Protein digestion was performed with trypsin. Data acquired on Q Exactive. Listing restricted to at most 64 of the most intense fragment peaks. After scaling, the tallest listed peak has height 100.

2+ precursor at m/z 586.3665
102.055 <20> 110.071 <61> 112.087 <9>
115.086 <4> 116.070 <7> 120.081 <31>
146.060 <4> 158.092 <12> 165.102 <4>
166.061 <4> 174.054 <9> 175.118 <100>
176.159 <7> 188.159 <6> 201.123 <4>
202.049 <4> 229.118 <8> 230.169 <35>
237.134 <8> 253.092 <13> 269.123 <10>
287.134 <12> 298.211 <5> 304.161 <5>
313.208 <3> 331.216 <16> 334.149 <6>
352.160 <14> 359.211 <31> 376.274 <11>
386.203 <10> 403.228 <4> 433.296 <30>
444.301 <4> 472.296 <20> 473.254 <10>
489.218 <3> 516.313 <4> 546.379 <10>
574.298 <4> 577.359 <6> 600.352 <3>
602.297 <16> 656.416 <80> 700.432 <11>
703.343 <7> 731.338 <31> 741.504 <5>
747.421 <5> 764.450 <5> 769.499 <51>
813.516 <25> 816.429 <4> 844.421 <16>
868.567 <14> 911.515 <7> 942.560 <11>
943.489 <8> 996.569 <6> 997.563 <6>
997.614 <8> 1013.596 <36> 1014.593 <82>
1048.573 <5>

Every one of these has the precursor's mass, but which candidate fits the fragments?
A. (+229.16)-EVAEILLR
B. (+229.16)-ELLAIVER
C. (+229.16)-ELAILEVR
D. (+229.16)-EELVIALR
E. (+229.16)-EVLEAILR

Answer: B, (+229.16)-ELLAIVER. The counts of b and y ions that match are 4 for A, 12 for B, 10 for C, 4 for D and 4 for E.

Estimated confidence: high
Assigned peaks: 175.118 = y1 | 656.416 = b4 | 769.499 = b5 | 230.169 = tag ion | 359.211 = b1 | 813.516 = y7 | 472.296 = b2 | 102.055 = imm(E) | 331.216 = a1 | 868.567 = b6 | 158.092 = y1-NH3 | 287.134 = y2-NH3 | 700.432 = y6 | 386.203 = y3-NH3 | 112.087 = imm(R-NH3) | 997.614 = b7 | 229.118 = internal VE | 577.359 = precursor-H2O++ | 298.211 = internal LLA | 304.161 = y2 | 741.504 = a5 | 516.313 = y4 | 403.228 = y3 | 444.301 = a2 | 201.123 = internal VE-CO